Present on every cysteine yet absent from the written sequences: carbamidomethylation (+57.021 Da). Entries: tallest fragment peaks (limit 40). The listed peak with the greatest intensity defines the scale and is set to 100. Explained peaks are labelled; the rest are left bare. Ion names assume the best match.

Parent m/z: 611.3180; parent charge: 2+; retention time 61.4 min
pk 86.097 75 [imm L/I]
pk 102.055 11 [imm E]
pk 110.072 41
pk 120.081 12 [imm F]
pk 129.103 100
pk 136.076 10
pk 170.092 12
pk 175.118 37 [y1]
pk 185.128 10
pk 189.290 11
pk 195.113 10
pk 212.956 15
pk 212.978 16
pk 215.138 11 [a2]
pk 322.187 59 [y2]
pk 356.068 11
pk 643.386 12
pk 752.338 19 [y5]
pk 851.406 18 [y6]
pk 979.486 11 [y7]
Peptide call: LEKVWEDFR (prob. 99%)
Formula: C57H84N14O16
Precursor error: +2.0 ppm
Intensity explained: 51%
Bonds covered: 5 of 8
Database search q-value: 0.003

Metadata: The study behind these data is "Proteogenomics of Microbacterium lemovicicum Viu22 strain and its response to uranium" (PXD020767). Sample: Microbacterium sp. LEw-1055. Sample conditions: strain: Viu22. Digest: trypsin. The peptides were measured on Q Exactive HF.